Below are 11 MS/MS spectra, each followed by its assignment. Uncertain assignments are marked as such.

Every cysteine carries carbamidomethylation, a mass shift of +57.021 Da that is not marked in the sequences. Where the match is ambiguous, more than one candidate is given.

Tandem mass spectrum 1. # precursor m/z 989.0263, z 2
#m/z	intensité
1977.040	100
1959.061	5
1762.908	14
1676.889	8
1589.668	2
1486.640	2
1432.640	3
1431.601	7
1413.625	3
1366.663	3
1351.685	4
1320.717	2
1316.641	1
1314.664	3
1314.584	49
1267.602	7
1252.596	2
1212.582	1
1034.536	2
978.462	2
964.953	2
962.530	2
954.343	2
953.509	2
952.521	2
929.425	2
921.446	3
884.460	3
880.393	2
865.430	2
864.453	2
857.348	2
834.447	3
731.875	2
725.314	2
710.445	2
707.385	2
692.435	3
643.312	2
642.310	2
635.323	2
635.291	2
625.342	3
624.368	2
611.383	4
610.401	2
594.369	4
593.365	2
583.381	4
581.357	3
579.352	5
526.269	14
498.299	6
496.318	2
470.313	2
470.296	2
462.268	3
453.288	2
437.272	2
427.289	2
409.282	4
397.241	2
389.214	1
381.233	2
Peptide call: ITSPVLVGEENNVVHNQK, 90%
Matched peaks: 389.21 is y(3), 526.27 is y(4), 583.38 is a(6), 593.37 is b(6)-H2O, 611.38 is b(6), 625.34 is y(5), 692.44 is b(7)-H2O, 707.39 is y(6)-NH3, 710.45 is b(7), 731.88 is y(13)-NH3++, 1267.60 is y(11), 1366.66 is y(12), 1762.91 is y(16), 1977.04 is prec

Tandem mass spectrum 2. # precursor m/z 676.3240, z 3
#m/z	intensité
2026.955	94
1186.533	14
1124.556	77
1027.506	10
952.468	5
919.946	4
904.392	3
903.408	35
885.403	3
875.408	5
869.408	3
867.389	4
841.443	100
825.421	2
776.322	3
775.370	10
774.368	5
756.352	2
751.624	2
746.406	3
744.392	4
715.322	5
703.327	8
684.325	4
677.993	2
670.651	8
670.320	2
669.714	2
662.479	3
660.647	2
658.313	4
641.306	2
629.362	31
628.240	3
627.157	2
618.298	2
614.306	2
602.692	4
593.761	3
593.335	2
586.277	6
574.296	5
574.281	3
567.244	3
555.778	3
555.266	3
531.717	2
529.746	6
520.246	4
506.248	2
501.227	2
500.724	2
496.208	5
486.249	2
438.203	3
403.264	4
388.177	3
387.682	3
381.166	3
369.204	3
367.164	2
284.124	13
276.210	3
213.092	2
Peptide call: STEKQEAEPGEPDPEQKK, 99%
Matched peaks: 284.12 is int(EPG), 387.68 is b(7)++, 403.26 is y(3), 496.21 is int(PGEPD), 500.72 is b(9)++, 501.23 is b(9)++ isotope, 520.25 is b(10)-H2O++, 567.24 is int(PDPEQ), 574.28 is b(5), 593.76 is b(11)++, 618.30 is y(11)-H2O++, 629.36 is y(5), 670.32 is prec-H2O+++, 670.65 is prec-NH3+++, 703.33 is b(6), 744.39 is y(6), 756.35 is b(7)-H2O, 774.37 is b(7), 841.44 is y(7), 875.41 is a(8), 885.40 is b(8)-H2O, 903.41 is b(8), 919.95 is y(16)++, 952.47 is y(8)-H2O, 1027.51 is y(9), 1124.56 is y(10), 1186.53 is b(11), 2026.96 is prec

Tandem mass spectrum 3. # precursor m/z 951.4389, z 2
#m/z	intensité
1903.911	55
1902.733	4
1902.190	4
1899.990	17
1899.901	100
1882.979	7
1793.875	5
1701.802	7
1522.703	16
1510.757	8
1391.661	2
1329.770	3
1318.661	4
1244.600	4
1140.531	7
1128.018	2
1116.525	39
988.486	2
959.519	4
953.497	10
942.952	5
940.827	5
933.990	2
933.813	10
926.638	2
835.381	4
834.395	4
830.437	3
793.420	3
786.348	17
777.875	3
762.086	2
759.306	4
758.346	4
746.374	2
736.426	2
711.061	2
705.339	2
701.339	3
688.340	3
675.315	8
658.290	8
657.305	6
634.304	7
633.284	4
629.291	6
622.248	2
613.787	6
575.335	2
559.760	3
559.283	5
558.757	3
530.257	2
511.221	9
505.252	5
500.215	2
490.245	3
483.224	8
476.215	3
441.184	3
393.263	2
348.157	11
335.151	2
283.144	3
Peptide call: AEFYFQPWAQEAVCR, 99%
Matched peaks: 335.15 is y(2), 348.16 is b(3), 483.22 is a(4), 505.25 is y(4), 511.22 is b(4), 558.76 is y(9)++, 613.79 is y(10)-H2O++, 634.30 is y(5), 658.29 is b(5), 777.88 is y(12)++, 786.35 is b(6), 1116.53 is y(9), 1140.53 is b(9), 1244.60 is y(10), 1391.66 is y(11), 1701.80 is y(13)

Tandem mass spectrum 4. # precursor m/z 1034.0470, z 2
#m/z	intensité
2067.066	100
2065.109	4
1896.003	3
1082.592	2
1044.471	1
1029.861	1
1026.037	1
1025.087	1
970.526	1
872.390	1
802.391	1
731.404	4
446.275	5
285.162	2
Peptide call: GNLECLNAILTHGIDVATR, 90%
Matched peaks: 446.28 is y(4), 731.40 is y(7), 802.39 is b(15)-H2O++, 872.39 is b(8), 1082.59 is y(10), 1896.00 is y(17), 2067.07 is prec

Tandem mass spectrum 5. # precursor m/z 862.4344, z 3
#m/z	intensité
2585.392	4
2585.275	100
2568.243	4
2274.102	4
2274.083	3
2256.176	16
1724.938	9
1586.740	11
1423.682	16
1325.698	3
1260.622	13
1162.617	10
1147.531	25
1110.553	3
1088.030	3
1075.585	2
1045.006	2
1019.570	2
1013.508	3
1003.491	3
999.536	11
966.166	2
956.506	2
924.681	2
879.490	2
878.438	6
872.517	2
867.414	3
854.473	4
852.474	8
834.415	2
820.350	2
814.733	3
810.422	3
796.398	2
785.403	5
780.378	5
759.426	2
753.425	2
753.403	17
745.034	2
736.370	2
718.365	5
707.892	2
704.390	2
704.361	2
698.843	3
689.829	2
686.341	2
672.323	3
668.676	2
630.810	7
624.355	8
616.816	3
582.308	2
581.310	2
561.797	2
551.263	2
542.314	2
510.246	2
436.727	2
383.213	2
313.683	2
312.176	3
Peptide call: SGSVLHHWNEIYYFVEQLAHR, 99%
Matched peaks: 312.18 is y(2), 383.21 is y(3), 581.31 is b(6), 624.36 is y(5), 630.81 is b(11)++, 718.37 is b(7), 736.37 is y(6)-NH3, 753.40 is y(6), 785.40 is y(18)+++, 852.47 is y(7), 867.41 is b(14)++, 999.54 is y(8), 1147.53 is b(10), 1162.62 is y(9), 1260.62 is b(11), 1423.68 is b(12), 1586.74 is b(13), 2274.10 is b(19), 2585.28 is prec

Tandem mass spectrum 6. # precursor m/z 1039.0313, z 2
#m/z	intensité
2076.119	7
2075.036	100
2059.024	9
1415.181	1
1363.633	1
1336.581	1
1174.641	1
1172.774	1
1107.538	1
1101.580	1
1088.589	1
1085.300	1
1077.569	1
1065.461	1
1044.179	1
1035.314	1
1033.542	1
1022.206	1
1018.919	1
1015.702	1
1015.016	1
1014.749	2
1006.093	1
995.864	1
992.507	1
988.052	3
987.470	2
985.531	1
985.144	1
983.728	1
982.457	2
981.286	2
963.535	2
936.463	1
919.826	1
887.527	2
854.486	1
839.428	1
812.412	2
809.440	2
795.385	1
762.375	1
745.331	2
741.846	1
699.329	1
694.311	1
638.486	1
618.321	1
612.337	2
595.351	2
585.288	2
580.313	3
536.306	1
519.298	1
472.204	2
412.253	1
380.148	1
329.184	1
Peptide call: ENDILNIFSVASGHLYER, 90%
Matched peaks: 472.20 is b(4), 580.31 is y(4), 585.29 is b(5), 699.33 is b(6), 795.39 is b(7)-NH3, 812.41 is b(7)

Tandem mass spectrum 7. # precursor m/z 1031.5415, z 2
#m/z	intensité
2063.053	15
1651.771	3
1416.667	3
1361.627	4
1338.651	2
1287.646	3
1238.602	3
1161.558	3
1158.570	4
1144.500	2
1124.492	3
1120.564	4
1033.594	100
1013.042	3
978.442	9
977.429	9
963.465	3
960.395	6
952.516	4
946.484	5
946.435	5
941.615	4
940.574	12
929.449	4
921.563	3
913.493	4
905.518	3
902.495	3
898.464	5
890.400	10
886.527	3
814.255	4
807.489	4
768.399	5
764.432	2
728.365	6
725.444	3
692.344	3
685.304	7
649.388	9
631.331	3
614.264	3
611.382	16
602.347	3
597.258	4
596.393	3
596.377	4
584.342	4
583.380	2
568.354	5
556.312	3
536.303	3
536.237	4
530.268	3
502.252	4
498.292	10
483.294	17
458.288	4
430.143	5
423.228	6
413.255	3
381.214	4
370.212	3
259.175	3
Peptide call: AVQLAIQTLFSSSEGNPGSR, 90%
Matched peaks: 483.29 is b(5), 530.27 is y(5), 596.38 is b(6), 890.40 is y(9), 946.48 is y(18)++, 960.40 is y(10)-NH3, 977.43 is y(10), 1124.49 is y(11), 1338.65 is y(13)

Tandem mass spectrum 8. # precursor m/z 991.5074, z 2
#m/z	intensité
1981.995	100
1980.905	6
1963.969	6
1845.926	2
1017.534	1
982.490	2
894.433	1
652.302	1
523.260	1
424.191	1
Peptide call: HSQAVEELADQLEQTKR, 90%
Matched peaks: 424.19 is b(4), 523.26 is b(5), 652.30 is b(6), 894.43 is b(8), 982.49 is prec-H2O++, 1017.53 is y(8), 1982.00 is prec

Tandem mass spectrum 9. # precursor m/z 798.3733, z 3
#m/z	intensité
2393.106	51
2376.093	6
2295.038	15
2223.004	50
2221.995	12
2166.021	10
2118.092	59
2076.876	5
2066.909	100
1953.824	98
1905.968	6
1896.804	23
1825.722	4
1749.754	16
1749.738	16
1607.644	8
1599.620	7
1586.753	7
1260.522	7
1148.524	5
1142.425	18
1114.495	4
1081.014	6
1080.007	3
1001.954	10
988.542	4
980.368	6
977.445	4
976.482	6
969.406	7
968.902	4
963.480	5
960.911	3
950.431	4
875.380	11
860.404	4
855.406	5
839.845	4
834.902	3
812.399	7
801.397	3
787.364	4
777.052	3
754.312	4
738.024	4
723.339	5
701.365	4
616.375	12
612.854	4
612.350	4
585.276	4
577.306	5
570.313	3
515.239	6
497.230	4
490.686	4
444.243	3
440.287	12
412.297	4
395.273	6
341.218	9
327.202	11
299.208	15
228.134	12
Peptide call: VAGVLGFAATHNLYSM(+15.99)DDCAHK, 90%
Matched peaks: 228.13 is b(3), 299.21 is a(4), 327.20 is b(4), 341.22 is int(AGVL), 440.29 is b(5), 497.23 is y(4)-H2O, 515.24 is y(4), 839.85 is y(14)++, 875.38 is y(15)++, 968.90 is y(17)-NH3++, 969.41 is y(17)-NH3++ isotope, 1142.43 is y(9), 1607.64 is y(13), 1749.74 is y(15), 1896.80 is y(16), 1953.82 is y(17), 2066.91 is y(18), 2223.00 is y(20), 2393.11 is prec

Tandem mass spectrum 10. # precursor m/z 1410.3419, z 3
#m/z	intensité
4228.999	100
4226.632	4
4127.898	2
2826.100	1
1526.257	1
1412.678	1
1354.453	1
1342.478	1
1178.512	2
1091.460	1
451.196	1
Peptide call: KYLPVGCVTFQNISSNVLEESAVSDDVVSPDEEGICSGK, 60%
Matched peaks: 451.20 is y(4), 1091.46 is y(10), 1178.51 is y(11), 1526.26 is b(28)++, 4229.00 is prec

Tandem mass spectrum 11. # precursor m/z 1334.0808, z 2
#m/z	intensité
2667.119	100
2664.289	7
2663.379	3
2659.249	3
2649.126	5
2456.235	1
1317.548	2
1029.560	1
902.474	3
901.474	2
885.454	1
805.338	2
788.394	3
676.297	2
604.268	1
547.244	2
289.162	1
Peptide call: GGNVFEALIQDDSEEEEEEEENR, 90%
Matched peaks: 289.16 is y(2), 547.24 is y(4), 604.27 is b(6), 676.30 is y(5), 788.39 is b(8), 805.34 is y(6), 901.47 is b(9), 2667.12 is prec

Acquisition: The sample comes from Mus musculus. Conditions of this sample: material: bone marrow myeloma cells; treatment: immunoprecipitation with anti-YBX1 antibody; extract: YBX1 immunoprecipitate, in-gel trypsin digest. The proteins were cleaved with trypsin. Fragmentation by CID; spectra measured on Q Exactive HF.